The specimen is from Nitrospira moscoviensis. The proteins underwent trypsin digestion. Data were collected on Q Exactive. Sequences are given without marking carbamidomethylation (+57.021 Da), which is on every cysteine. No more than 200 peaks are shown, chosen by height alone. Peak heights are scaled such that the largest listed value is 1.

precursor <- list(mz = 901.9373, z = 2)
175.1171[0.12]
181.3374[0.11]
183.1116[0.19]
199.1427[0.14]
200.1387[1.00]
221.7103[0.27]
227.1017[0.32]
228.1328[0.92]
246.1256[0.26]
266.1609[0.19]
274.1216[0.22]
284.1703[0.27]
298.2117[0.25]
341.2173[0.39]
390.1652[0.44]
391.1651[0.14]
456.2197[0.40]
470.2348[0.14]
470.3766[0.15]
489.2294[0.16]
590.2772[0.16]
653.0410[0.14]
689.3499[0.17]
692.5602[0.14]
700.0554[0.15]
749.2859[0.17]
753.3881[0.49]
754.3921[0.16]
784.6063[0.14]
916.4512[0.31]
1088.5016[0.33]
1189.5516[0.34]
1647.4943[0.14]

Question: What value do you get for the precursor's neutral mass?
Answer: That works out to 1801.860 Da: (m/z − 1.00728) × 2.

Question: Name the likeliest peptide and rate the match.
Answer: NILCLTGDYPTVGDHK
Est. probability: 0.99

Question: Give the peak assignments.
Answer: 200.1387 a2, 228.1328 b2, 246.1256 internal LC-CO, 266.1609 y2-H2O, 274.1216 internal LC, 284.1703 y2, 341.2173 b3, 456.2197 y4, 753.3881 y7, 754.3921 y7 M+1, 916.4512 y8, 1088.5016 y10, 1189.5516 y11

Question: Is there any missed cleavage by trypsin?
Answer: Zero.

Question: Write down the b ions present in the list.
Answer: b2 and b3.

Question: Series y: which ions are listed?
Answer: y2, y4, y7, y8, y10 and y11.